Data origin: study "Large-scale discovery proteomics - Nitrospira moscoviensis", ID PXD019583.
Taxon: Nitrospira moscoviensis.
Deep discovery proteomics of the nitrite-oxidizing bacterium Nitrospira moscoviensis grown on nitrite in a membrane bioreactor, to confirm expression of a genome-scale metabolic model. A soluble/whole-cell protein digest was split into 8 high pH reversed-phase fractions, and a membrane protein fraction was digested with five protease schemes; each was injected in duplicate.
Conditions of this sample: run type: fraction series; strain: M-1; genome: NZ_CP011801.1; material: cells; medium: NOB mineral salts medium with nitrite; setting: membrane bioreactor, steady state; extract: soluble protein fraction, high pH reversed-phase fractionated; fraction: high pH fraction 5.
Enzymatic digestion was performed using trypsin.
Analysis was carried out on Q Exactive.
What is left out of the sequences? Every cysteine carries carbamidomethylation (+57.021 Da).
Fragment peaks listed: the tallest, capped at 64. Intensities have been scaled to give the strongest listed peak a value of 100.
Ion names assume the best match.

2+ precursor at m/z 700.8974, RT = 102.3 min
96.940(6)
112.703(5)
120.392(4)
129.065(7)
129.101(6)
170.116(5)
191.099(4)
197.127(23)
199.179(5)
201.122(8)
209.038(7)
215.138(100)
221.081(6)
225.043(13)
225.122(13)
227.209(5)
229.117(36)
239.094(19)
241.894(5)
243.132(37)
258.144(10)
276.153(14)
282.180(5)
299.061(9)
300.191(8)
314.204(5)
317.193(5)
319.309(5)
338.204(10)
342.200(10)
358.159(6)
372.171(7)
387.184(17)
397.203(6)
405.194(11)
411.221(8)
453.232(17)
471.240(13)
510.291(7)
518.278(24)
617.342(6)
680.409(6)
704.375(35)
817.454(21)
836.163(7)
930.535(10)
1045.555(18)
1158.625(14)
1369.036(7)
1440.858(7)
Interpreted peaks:
276.153 → y(2)
405.194 → y(3)
518.278 → y(4)
617.342 → y(5)
704.375 → y(6)
817.454 → y(7)
930.535 → y(8)
1045.555 → y(9)
243.132 → b(2)
471.240 → b(4)
129.101 → y(1)-H2O
258.144 → y(2)-H2O
387.184 → y(3)-H2O
225.122 → b(2)-H2O
338.204 → b(3)-H2O
453.232 → b(4)-H2O
215.138 → a(2)
201.122 → LS internal
229.117 → ID internal
282.180 → LSV-H2O internal
300.191 → LSV internal
314.204 → LLS internal
342.200 → IID internal
372.171 → LEE internal
Rank 1: EIIDLLSVLEEK
How sure: firm, 99%
Modifications: none | Monoisotopic mass: 1399.7810 Da | Precursor mass error: -0.5 ppm | Explained intensity: 69% | Bond coverage: 9 of 11 | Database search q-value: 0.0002